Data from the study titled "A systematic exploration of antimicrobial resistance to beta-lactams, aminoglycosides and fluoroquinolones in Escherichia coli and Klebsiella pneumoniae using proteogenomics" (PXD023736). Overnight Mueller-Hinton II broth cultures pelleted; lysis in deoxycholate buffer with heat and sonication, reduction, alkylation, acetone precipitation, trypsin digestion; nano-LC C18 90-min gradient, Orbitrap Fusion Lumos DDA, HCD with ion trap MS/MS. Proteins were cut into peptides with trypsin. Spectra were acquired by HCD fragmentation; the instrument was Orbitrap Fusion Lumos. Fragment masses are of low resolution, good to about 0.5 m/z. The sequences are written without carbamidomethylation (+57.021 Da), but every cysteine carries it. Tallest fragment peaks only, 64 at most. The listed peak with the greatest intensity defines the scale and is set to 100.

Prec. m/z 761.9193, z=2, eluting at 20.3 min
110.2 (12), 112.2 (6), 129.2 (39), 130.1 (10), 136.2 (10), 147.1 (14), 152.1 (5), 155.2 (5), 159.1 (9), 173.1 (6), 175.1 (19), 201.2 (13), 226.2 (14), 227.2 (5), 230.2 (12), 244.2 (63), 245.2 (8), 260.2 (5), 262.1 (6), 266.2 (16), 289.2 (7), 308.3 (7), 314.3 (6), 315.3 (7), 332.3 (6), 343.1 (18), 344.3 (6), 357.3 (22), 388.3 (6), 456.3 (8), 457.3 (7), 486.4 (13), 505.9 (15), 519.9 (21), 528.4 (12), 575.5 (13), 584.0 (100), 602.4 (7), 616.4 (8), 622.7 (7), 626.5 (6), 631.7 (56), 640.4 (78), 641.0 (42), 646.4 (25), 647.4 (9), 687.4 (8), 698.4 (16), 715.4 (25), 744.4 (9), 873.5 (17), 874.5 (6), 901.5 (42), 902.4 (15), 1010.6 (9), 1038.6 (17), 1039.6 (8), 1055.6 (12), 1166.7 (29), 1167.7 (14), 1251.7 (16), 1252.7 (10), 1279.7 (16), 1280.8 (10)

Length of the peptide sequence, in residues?
The peptide has 12 residues.

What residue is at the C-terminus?
K = lysine.

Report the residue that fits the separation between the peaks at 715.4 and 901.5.
A difference of 186.1 is observed; it matches tryptophan (W), residue mass 186.1.

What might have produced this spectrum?
RAENMLWHKLPK (0.99)

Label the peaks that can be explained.
* 584.0 = y(9)^2 or b(9)^2
* 640.4 = b(10)^2
* 244.2 = y(2)
* 901.5 = b(7)
* 129.2 = a(1)
* 1166.7 = y(9)
* 715.4 = b(6)
* 357.3 = b(3) or y(3)
* 519.9 = b(8)^2
* 873.5 = a(7)
* 1038.6 = b(8)
* 1251.7 = a(10)
* 1279.7 = b(10)
* 698.4 = b(6)-NH3
* 902.4 = b(7) 13C
* 226.2 = y(2)-H2O
* 1167.7 = y(9) 13C
* 147.1 = y(1)
* 110.2 = immonium H
* 1280.8 = b(10) 13C
* 1010.6 = a(8)
* 159.1 = immonium W
* 687.4 = a(6)
* 1039.6 = b(8) 13C
* 602.4 = b(5)

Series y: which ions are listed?
y1, y2 and y9.